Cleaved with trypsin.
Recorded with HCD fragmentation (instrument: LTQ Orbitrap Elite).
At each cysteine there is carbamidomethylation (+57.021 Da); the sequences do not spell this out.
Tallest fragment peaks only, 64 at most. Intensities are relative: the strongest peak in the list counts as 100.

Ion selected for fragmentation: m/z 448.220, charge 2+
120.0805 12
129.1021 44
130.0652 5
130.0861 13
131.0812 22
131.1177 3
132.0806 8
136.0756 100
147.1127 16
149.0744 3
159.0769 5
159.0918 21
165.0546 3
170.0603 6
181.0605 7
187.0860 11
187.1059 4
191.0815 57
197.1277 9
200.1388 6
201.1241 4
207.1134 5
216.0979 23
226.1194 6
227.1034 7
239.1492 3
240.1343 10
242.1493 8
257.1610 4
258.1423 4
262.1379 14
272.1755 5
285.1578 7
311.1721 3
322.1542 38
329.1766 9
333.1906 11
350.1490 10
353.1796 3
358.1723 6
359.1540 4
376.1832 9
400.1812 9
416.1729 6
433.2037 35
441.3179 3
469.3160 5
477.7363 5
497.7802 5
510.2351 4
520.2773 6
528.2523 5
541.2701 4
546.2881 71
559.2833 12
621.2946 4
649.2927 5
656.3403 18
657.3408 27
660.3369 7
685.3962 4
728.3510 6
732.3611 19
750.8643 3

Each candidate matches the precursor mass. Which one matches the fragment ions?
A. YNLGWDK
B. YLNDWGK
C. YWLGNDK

C. b and y ions matched: 3 for A, 2 for B and 7 for C.

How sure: almost certain
Peak identities:
y1	147.1127
y2	262.1379
y3	376.1832
y4	433.2037
y5	546.2881
y6	732.3611
b2	350.1490
y1-H2O	129.1021
y1-NH3	130.0861
y3-H2O	358.1723
y3-NH3	359.1540
y4-NH3	416.1729
a2	322.1542
internal LGN	285.1578
internal LGND	400.1812
imm Y	136.0756
imm W	159.0918